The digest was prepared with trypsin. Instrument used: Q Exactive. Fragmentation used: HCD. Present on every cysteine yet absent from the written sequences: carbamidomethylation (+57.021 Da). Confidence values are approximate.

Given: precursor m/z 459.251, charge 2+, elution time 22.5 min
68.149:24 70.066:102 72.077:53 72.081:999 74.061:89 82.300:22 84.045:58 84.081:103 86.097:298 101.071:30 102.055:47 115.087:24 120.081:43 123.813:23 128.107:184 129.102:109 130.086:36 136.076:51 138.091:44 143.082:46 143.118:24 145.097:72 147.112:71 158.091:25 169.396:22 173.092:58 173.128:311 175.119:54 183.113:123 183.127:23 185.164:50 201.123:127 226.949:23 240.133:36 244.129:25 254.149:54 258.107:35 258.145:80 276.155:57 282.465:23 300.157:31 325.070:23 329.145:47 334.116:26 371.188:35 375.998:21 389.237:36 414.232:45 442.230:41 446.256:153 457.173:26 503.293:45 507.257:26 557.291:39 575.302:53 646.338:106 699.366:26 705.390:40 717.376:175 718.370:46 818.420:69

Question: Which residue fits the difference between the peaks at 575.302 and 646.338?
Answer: The two peaks differ by 71.036; this matches alanine (A), residue mass 71.037.

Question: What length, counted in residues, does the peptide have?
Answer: Peptide length = 9 residues.

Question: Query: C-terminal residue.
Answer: Residue: lysine (K).

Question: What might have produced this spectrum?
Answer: VTAAEGLEK, confident, 99%

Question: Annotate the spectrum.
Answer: imm V at 72.081; a2+ at 173.128; imm L/I at 86.097; y7+ at 717.376; y4+ at 446.256; b2+ at 201.123; b2-H2O+ at 183.113; y1-H2O+ at 129.102; y6+ at 646.338; imm K-NH3 at 84.081; imm T at 74.061; y2-H2O+ at 258.145; int(TA-CO) at 145.097; y1+ at 147.112; y8+ at 818.420; int(TA) at 173.092; imm E-H2O at 84.045; y2+ at 276.155; b3-H2O+ at 254.149; y5+ at 575.302; imm E at 102.055; int(AAEG) at 329.145; int(AA) at 143.082; y5-H2O+ at 557.291; y3+ at 389.237; y1-NH3+ at 130.086; int(AEG) at 258.107; int(EGL) at 300.157; y7-H2O+ at 699.366; int(TAA) at 244.129; int(AA-CO) at 115.087

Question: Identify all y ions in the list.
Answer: y1, y2, y3, y4, y5, y6, y7 and y8.

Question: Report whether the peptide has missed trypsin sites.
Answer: No site was missed.

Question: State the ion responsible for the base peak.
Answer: Peak at m/z 72.081, assigned imm V: the immonium ion of valine.